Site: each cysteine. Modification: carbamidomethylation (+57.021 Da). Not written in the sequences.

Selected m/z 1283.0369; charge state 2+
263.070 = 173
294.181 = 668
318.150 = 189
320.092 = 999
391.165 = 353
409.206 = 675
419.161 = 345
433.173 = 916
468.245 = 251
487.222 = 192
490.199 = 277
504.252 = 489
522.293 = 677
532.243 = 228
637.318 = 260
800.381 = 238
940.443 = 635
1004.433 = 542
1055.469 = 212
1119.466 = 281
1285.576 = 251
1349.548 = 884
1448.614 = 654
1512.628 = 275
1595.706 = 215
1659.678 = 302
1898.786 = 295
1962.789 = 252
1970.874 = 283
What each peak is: 320.092 int GM(ox)D, 433.173 b4+, 1349.548 y11+, 522.293 y4+, 409.206 y3+, 294.181 y2+, 1448.614 y12-CH4SO+, 940.443 y8-CH4SO+, 1004.433 y8+, 419.161 int GM(ox)DV, 1659.678 y13+, 1898.786 y16-CH4SO+, 1119.466 y9+, 1512.628 y12+, 637.318 y5+, 1962.789 y16+, 468.245 b5-CH4SO+, 800.381 y6+, 532.243 b5+, 1055.469 y9-CH4SO+, 318.150 b3+, 263.070 int M(ox)D
Call: IGM(ox)DVASSEFYTEDGM(ox)YDLDFK (99%)
Modified residues: oxidation on M3 and oxidation on M16 | Chemical formula: C112H161N23O42S2 | Monoisotopic mass: 2564.0611 Da | Share of listed intensity explained: 83% | Bonds covered: 14 of 21 | Neutral mass: 2564.059 Da

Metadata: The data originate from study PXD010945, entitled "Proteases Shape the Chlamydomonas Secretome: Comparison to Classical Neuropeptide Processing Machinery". The sample is from Chlamydomonas reinhardtii. The sample: material: soluble secretome of mating gametes; extract: SDS-PAGE gel slice, tryptic digest. The proteins were cleaved with trypsin. The mass spectrometer used for acquisition was Orbitrap Fusion.